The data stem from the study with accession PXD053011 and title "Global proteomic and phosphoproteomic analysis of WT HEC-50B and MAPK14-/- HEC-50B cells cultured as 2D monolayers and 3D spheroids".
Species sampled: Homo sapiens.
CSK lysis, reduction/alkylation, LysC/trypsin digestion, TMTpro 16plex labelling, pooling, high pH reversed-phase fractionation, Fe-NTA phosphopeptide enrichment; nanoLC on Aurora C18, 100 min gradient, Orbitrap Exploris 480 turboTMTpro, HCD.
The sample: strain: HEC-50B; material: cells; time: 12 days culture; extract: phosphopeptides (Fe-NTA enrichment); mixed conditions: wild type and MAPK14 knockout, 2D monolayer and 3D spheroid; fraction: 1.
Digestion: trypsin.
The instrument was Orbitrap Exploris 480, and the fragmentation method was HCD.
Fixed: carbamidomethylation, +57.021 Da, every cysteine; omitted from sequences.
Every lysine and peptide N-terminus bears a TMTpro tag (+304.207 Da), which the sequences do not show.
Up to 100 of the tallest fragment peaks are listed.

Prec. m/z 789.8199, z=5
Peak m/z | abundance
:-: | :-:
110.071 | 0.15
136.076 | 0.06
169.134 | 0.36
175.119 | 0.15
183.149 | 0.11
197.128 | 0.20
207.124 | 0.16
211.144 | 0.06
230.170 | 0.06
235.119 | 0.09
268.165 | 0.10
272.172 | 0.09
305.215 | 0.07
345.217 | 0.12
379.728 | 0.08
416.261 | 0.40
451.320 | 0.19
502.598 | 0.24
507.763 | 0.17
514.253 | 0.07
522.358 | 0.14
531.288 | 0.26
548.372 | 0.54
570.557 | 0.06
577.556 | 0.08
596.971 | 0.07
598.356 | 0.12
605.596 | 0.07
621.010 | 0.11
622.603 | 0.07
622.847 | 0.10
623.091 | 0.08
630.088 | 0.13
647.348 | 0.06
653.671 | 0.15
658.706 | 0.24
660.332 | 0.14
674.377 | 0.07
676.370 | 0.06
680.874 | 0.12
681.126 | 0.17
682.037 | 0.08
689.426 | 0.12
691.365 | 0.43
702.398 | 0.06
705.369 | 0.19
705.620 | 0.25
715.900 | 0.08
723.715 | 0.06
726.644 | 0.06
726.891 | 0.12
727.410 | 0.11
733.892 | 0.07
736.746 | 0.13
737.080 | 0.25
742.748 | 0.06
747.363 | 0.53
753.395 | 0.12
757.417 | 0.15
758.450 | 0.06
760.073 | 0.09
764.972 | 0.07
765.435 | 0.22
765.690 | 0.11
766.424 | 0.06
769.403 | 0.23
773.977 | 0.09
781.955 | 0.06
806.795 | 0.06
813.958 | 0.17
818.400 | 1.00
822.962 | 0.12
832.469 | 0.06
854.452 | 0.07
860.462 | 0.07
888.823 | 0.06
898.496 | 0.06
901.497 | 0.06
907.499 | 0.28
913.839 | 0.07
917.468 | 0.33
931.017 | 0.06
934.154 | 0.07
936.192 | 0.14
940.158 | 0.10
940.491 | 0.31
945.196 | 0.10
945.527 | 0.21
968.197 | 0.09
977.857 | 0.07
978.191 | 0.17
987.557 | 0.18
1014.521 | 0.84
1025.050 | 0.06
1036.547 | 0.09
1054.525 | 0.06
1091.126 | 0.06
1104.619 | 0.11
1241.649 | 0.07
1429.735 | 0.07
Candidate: RLDS[Phospho]CGKPGELGLPHPLSTGGLPVASEDGALR
Probability: 99%
Other candidates: none close
Monoisotopic mass: 3944.0476 Da
Mass error: +3.9 ppm
Backbone bonds with an ion: 19 of 31
Source protein: Solute carrier family 41 member 3 (SLC41A3, Q96GZ6)
Precursor neutral mass: 3944.063 Da
Residues the ladder does not order: R1-D3, S4-K7, P8-E10, P16-L17, S18-T19, G29-L31
Fragment annotation: 175.12 -> y1, 416.26 -> y4, 531.29 -> y5, 660.33 -> y6, 747.36 -> y7, 818.40 -> y8, 917.47 -> y9, 1014.52 -> y10, 507.76 -> y10^2, 1241.65 -> y13, 1429.74 -> y15, 682.04 -> y21^3, 689.43 -> b3, 345.22 -> b3^2, 753.40 -> b7^2, 502.60 -> b7^3, 596.97 -> b10^3, 653.67 -> b12^3, 1036.55 -> b13^2, 691.37 -> b13^3, 723.72 -> b14^3, 769.40 -> b15^3, 940.16 -> b21^3, 977.86 -> b22^3, 758.45 -> b4-H3PO4, 379.73 -> b4-H3PO4^2, 931.02 -> b12-H3PO4^2, 987.56 -> b13-H3PO4^2, 1104.62 -> b15-H3PO4^2, 169.13 -> PV-CO internal, 183.15 -> LP-CO internal, 197.13 -> PV internal, 207.12 -> PH-CO internal, 211.14 -> LP internal, 235.12 -> PH internal, 268.17 -> GLP internal, 110.07 -> imm. H, 305.22 -> cleaved tag, 940.49 -> b21^3 M+1, 978.19 -> b22^3 M+1